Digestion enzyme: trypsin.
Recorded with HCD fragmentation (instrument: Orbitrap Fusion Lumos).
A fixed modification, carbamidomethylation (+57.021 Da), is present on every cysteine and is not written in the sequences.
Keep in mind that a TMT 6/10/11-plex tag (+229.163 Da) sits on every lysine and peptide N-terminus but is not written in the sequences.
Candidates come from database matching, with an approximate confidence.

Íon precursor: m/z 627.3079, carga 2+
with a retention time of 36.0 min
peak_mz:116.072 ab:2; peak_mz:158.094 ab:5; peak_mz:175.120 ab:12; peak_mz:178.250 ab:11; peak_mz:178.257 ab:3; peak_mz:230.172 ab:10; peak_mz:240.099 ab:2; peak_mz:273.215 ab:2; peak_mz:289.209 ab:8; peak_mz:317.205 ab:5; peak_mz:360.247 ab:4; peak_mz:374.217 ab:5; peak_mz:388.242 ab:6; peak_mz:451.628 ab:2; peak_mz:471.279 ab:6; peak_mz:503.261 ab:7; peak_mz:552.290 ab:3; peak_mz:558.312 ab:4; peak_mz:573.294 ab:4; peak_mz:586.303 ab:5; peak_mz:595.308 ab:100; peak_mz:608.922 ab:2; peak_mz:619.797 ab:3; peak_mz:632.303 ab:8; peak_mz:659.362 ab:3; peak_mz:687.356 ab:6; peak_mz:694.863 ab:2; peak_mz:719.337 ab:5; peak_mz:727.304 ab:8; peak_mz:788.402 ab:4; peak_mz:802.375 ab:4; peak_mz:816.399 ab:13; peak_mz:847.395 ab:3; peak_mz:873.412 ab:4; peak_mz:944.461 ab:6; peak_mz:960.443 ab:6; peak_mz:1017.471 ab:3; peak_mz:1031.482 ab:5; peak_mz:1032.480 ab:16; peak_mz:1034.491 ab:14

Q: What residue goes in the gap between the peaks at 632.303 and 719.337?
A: The separation is 87.034, consistent with serine (S) at residue mass 87.032.

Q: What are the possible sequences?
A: SAM[Oxidation]SEEQAR, probability 99%

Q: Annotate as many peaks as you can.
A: 175.120 is y1; 374.217 is y3; 503.261 is y4; 632.303 is y5; 719.337 is y6; 317.205 is b1; 388.242 is b2; 158.094 is y1-NH3; 802.375 is y7-CH4SO; 873.412 is y8-CH4SO; 471.279 is b3-CH4SO; 558.312 is b4-CH4SO; 687.356 is b5-CH4SO; 816.399 is b6-CH4SO; 944.461 is b7-CH4SO; 289.209 is a1; 360.247 is a2; 595.308 is precursor-CH4SO++; 230.172 is cleaved tag

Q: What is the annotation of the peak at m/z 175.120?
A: m/z 175.120 is identified as y1, representing the last residue (R), charge 1+.